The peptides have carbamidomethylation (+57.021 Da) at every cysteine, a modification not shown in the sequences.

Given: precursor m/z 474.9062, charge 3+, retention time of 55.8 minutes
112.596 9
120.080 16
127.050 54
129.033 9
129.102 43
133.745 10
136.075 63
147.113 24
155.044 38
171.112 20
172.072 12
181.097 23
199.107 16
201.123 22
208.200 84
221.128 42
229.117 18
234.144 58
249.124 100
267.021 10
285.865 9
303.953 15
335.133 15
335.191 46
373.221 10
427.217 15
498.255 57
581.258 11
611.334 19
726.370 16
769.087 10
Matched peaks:
136.08,immonium Y
234.14,y2+
498.26,y4+
335.19,y3+
129.10,y1-H2O+
155.04,b2-NH3+
147.11,y1+
611.33,y5+
726.37,y6+
427.22,internal-PTVE
172.07,b2+
581.26,b6-NH3+
Proposed sequence: GNPTVEVDLYTSK (confidence 99%)
Molecular formula: C62H99N15O23 | Explained intensity: 45% | Bonds covered: 7 of 12 | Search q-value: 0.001 | Organism: Felis catus | Stretches of unproven order: G1-N2, P3-V7

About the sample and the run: Source organism: Felis catus. Recorded for this sample: material: brain tissue; health: healthy. Digested with trypsin. Spectra were recorded on Q Exactive HF using HCD fragmentation.